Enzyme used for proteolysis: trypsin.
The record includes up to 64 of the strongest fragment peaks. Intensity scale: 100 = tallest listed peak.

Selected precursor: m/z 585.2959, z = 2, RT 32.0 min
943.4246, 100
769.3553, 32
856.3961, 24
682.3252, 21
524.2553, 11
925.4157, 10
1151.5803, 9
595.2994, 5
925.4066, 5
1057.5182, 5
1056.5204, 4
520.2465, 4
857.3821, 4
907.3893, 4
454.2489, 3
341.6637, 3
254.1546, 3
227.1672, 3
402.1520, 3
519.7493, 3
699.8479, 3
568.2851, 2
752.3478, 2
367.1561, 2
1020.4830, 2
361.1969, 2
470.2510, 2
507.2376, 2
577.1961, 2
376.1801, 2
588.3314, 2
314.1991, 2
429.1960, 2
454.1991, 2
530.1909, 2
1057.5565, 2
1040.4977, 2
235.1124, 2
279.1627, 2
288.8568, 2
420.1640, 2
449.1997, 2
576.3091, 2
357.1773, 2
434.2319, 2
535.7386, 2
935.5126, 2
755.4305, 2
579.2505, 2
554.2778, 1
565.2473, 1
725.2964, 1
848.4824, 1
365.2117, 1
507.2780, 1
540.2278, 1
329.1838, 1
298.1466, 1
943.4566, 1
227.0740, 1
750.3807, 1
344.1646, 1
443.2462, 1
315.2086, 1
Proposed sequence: LLSSSSAYWR
Match probability: 0.99
Mods: none | Chemical formula: C53H80N14O16 | Calculated monoisotopic mass: 1168.5877 Da | Precursor mass error: -8.9 ppm | Explained intensity: 70% | Bonds covered: 8 of 9 | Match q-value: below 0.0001 | Precursor neutral mass: 1168.577 Da | Stretches of unproven order: W9-R10
Fragment annotation: 361.1969 (y2+); 524.2553 (y3+); 595.2994 (y4+); 682.3252 (y5+); 341.6637 (y5++); 769.3553 (y6+); 856.3961 (y7+); 943.4246 (y8+); 1056.5204 (y9+); 507.2376 (y3-NH3+); 752.3478 (y6-NH3+); 376.1801 (y6-H2O++); 925.4157 (y8-H2O+); 519.7493 (y9-H2O++); 520.2465 (y9-NH3++); 1057.5182 (y9+ 13C)